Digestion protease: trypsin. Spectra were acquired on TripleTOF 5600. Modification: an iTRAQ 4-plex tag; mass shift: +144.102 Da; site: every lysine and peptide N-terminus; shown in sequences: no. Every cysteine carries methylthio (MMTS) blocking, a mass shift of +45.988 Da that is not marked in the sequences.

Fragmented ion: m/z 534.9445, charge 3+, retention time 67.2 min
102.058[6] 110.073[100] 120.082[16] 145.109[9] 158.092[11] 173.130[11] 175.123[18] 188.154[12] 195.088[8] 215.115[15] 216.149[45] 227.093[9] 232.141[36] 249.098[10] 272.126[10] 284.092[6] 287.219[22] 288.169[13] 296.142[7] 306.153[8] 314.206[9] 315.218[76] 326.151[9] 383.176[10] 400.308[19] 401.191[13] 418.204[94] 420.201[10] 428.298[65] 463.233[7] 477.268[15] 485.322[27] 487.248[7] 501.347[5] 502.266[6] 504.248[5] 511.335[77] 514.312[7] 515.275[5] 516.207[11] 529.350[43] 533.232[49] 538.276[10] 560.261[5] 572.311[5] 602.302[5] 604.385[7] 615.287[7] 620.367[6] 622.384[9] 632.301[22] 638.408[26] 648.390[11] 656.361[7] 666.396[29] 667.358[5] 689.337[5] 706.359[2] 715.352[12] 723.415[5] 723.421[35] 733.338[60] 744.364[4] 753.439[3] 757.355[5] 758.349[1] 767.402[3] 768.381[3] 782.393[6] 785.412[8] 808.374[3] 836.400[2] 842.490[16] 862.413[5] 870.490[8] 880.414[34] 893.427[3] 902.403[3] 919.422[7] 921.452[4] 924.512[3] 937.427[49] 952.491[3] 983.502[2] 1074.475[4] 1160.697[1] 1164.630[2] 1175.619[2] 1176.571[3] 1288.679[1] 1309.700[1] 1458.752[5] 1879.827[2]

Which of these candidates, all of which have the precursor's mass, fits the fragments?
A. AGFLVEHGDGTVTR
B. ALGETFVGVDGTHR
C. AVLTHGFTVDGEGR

AVLTHGFTVDGEGR, candidate C.

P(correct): 99%
Fragment annotation: 110.073 = imm. H | 120.082 = imm. F | 145.109 = tag ion | 158.092 = y1-NH3 | 188.154 = a1 | 195.088 = HG internal | 215.115 = y2-NH3 | 216.149 = b1 | 232.141 = y2 | 272.126 = VDG internal | 287.219 = a2 | 314.206 = VLT internal | 315.218 = b2 | 400.308 = a3 | 418.204 = y4 | 428.298 = b3 | 463.233 = y13+++ | 477.268 = b8-H2O++ | 511.335 = b4-H2O | 516.207 = y5-NH3 | 529.350 = b4 | 533.232 = y5 | 632.301 = y6 | 638.408 = a5 | 648.390 = b5-H2O | 666.396 = b5 | 723.421 = b6 | 733.338 = y7 | 862.413 = y8-H2O | 870.490 = b7 | 880.414 = y8 | 919.422 = y9-H2O | 937.427 = y9 | 1074.475 = y10